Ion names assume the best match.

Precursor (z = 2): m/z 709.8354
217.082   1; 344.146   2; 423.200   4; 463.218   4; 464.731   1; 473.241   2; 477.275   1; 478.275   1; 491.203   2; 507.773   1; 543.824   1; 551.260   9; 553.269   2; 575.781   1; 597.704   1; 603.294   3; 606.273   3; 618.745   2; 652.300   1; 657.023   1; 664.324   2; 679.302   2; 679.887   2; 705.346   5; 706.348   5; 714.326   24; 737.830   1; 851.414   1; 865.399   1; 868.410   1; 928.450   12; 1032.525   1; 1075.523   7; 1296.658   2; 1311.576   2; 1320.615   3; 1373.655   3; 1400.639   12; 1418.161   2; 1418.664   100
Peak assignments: 423.200: y3+, 551.260: y4+, 714.326: y5+, 928.450: y6+, 464.731: y6++, 1075.523: y7+, 344.146: b3+, 705.346: b5+, 868.410: b6+, 1418.664: precursor+, 606.273: int. DEFK[hydroxyisobutyryl]
Top candidate: VDEFK[hydroxyisobutyryl]YQM[Oxidation]TR (confidence 0.90)
Modified residues: hydroxyisobutyrylation on K5 and oxidation on M8; Bonds covered: 5 of 9; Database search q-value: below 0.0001; Source protein: Dimethylglycine dehydrogenase, mitochondrial (Dmgdh, Q9DBT9); Taxon: Mus musculus; Neutral mass: 1417.656 Da

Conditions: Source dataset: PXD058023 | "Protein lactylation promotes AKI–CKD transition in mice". The sample under study is from Mus musculus. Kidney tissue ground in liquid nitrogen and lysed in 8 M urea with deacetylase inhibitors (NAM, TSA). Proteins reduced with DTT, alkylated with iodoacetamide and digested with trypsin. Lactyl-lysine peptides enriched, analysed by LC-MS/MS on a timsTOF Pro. Proteolysis: trypsin. MS/MS acquired on timsTOF Pro. Fragment m/z values are singly charged equivalents where a charge could be assigned, and as recorded otherwise.